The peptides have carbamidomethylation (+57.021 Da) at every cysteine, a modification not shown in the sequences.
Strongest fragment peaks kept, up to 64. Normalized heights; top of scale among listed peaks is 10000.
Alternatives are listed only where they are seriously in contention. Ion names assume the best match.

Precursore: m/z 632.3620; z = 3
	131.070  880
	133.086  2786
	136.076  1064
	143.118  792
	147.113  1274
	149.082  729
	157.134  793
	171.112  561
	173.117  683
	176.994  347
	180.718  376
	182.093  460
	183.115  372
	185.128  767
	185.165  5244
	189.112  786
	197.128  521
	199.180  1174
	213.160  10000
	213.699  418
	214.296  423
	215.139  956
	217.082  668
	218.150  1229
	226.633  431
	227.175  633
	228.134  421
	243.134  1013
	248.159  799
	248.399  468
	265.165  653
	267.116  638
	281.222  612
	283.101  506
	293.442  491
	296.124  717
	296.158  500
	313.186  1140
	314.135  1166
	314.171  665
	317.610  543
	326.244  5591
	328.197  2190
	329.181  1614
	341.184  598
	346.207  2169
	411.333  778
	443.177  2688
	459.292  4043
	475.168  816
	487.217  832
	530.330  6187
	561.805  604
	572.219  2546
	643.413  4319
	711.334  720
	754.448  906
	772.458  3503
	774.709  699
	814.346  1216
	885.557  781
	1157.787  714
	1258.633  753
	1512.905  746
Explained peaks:
mz,ion
147.113,y1+
157.134,int. IA-CO
185.128,int. IA
185.165,a2+
199.180,int. LL-CO
213.160,b2+
215.139,int. EL-CO
217.082,int. TD
218.150,y2+
227.175,int. LL
243.134,int. EL
296.124,int. PTD-H2O
296.158,int. EIA-H2O
313.186,int. AIQ
314.135,int. PTD
314.171,int. EIA
326.244,b3+
328.197,y3-H2O+
329.181,y3-NH3+
346.207,y3+
443.177,int. PTDE
459.292,y4+
475.168,int. TDEE
530.330,y5+
572.219,int. PTDEE
643.413,y6+
754.448,y7-H2O+
772.458,y7+
Peptide: VLLIPTDEELEIAIQAK, 50%; else VLLIPTDEELEIALQAK, 50%

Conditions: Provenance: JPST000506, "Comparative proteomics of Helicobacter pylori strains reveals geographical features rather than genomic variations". Sample details: organism: Helicobacter pylori. The protease here was trypsin.